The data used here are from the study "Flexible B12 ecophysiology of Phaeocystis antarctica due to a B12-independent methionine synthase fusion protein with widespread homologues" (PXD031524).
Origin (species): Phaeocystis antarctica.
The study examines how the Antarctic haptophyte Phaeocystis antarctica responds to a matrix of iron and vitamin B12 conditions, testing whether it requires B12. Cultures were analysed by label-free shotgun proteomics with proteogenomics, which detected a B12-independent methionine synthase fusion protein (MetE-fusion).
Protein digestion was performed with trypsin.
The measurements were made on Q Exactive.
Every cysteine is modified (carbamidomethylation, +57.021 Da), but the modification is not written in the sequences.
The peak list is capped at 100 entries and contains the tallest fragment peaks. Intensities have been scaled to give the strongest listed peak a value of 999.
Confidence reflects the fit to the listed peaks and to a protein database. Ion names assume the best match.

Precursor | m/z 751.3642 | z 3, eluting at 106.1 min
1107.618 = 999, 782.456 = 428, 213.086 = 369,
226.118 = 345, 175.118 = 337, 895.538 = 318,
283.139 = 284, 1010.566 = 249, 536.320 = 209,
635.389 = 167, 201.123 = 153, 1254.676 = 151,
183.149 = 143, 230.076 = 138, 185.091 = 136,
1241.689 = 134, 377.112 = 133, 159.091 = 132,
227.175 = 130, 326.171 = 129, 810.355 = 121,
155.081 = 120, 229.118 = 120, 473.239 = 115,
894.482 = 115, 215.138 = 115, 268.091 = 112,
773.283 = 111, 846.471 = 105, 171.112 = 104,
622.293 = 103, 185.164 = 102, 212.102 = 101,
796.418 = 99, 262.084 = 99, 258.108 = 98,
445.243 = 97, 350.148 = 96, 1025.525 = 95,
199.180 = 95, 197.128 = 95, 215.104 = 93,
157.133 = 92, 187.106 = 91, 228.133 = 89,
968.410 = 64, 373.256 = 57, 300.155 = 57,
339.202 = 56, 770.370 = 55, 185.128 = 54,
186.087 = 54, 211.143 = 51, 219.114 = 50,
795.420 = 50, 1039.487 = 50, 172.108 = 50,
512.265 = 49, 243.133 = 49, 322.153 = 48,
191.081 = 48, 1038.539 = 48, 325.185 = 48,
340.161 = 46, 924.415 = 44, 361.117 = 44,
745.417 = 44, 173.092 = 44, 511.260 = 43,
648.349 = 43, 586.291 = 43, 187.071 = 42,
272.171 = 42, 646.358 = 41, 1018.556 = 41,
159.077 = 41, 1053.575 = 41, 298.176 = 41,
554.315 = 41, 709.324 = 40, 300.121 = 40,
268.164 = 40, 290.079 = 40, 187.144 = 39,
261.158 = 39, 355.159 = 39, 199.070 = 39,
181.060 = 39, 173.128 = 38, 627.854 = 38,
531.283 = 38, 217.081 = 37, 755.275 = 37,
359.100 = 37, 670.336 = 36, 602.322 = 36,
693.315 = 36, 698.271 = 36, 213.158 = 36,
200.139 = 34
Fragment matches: y1 at 175.118; GGP internal at 212.102; a2 at 262.084; PGQ internal at 283.139; b2 at 290.079; PDI internal at 326.171; PGQG internal at 340.161; b3-H2O at 359.100; y3 at 373.256; b3 at 377.112; FPDI internal at 473.239; y4 at 536.320; y9++ at 554.315; y10++ at 627.854; y5 at 635.389; b8-H2O at 755.275; b8 at 773.283; y6 at 782.456; y7 at 895.538; y8 at 1010.566; y9 at 1107.618; y10 at 1254.676
Possible identities: {"ECSPGQGGPQFPDIFVYVVR": "99%"}
Modifications: only the fixed ones; Chemical formula: C102H150N26O30S; Theoretical neutral mass: 2251.0732 Da; Mass error: -1.1 ppm; Share of listed intensity explained: 41%; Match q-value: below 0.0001; Neutral mass: 2251.071 Da